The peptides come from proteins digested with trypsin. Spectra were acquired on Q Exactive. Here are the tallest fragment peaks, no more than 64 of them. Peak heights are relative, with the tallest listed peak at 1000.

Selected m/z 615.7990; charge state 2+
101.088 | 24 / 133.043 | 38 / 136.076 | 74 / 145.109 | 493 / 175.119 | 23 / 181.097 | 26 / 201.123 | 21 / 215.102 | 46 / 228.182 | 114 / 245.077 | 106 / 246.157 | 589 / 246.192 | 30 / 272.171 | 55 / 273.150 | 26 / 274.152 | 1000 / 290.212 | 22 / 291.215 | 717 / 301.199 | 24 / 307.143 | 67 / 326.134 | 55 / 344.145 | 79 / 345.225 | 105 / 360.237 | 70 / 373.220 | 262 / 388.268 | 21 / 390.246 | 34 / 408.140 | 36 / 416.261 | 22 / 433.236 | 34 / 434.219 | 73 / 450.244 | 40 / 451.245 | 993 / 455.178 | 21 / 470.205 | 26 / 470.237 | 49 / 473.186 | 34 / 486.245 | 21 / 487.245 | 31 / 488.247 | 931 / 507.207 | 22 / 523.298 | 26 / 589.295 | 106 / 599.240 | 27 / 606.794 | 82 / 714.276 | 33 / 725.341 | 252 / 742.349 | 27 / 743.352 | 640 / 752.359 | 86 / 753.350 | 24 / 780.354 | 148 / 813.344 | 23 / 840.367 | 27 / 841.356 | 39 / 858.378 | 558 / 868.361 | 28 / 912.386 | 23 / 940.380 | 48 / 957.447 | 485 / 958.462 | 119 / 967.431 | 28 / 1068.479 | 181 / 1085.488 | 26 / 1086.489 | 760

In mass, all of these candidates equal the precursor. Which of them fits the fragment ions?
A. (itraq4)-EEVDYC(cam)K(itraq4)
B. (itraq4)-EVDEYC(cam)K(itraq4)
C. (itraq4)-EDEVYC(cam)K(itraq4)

(itraq4)-EVDEYC(cam)K(itraq4), choice B. The b and y ions that match come to 6 for A, 10 for B and 6 for C.

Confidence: firm, 99%
Fragment matches: 133.043 [imm. C(cam)], 136.076 [imm. Y], 145.109 [tag ion], 215.102 [internal VD], 245.077 [internal DE], 246.157 [a1], 274.152 [b1], 291.215 [y1], 326.134 [internal VDE-18], 344.145 [internal VDE], 345.225 [a2], 373.220 [b2], 408.140 [internal DEY], 433.236 [y2-18], 434.219 [y2-17], 451.245 [y2], 470.237 [b3-18], 488.247 [b3], 507.207 [internal VDEY], 606.794 [parent-18(2+)], 725.341 [y4-18], 743.352 [y4], 752.359 [a5], 780.354 [b5], 840.367 [y5-18], 841.356 [y5-17], 858.378 [y5], 912.386 [a6], 940.380 [b6], 957.447 [y6]